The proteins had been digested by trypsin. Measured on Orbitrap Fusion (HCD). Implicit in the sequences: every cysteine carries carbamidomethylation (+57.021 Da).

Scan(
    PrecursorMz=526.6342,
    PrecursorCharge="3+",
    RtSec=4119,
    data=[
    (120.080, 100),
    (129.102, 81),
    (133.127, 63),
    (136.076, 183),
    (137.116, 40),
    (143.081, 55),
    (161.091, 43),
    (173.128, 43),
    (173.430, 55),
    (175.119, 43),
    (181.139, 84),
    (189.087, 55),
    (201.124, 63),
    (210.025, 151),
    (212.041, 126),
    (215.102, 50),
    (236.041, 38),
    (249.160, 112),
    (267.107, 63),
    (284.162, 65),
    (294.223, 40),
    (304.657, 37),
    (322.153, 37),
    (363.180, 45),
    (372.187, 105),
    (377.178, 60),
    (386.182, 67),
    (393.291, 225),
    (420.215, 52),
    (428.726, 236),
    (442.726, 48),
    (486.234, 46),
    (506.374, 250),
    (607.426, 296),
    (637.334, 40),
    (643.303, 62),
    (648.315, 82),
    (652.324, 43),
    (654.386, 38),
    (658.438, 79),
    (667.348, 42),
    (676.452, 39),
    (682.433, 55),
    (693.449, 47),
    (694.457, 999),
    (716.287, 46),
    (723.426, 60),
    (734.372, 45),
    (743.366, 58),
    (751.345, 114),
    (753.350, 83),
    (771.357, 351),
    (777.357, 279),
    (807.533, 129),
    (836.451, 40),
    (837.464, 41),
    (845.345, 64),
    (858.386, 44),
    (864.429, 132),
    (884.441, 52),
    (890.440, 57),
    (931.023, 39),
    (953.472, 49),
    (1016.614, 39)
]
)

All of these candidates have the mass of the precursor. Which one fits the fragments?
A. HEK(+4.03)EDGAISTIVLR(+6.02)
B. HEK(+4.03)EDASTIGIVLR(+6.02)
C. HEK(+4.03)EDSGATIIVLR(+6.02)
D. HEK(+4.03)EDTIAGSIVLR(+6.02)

A fits best.

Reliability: 99%
Interpreted peaks:
| m/z | ion |
|---|---|
| 161.091 | int(ST-CO) |
| 173.128 | int(IS-CO) |
| 181.139 | y1 |
| 189.087 | int(ST) |
| 201.124 | int(IS) |
| 267.107 | b2 |
| 294.223 | y2 |
| 322.153 | b5(2+) |
| 377.178 | b7-H2O(2+) |
| 386.182 | b7(2+) |
| 393.291 | y3 |
| 442.726 | b8(2+) |
| 486.234 | b9(2+) |
| 506.374 | y4 |
| 607.426 | y5 |
| 643.303 | b5 |
| 676.452 | y6-H2O |
| 694.457 | y6 |
| 743.366 | a7 |
| 753.350 | b7-H2O |
| 771.357 | b7 |
| 807.533 | y7 |
| 884.441 | b8 |
| 953.472 | b9-H2O |